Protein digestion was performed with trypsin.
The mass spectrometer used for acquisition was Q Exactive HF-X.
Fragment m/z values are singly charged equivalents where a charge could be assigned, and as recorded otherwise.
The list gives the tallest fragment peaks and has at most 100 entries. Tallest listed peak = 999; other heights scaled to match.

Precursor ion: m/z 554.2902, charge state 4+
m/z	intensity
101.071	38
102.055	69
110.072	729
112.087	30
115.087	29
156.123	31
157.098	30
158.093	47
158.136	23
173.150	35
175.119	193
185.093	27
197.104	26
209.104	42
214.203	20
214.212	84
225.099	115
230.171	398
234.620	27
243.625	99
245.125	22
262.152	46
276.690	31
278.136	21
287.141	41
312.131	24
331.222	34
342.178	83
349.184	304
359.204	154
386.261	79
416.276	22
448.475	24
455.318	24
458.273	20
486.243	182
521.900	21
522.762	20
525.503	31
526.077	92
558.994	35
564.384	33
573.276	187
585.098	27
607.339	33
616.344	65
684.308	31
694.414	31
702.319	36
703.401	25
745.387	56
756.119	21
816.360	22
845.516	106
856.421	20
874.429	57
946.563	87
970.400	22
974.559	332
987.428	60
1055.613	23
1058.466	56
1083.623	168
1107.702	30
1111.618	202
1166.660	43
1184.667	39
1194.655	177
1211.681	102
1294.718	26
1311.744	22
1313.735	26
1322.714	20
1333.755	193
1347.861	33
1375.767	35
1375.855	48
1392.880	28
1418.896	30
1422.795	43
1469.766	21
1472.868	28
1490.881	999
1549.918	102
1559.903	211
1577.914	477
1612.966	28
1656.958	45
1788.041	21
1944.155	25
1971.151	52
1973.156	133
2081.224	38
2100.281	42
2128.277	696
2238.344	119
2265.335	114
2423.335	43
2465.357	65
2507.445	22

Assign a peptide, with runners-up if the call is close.
(tmt)-EK(tmt)EEHTQEEGTVPSR (0.99)

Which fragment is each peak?
175.119 -> y1, 262.152 -> y2, 359.204 -> y3, 458.273 -> y4, 616.344 -> y6, 745.387 -> y7, 874.429 -> y8, 845.516 -> b3, 974.559 -> b4, 1111.618 -> b5, 1469.766 -> b8, 158.093 -> y1-NH3, 245.125 -> y2-NH3, 342.178 -> y3-NH3, 856.421 -> y8-H2O, 1194.655 -> b6-H2O, 1322.714 -> b7-H2O, 331.222 -> a1, 946.563 -> a4, 1083.623 -> a5, 101.071 -> Q immonium, 102.055 -> E immonium, 110.072 -> H immonium, 112.087 -> R-NH3 immonium, 230.171 -> whole tag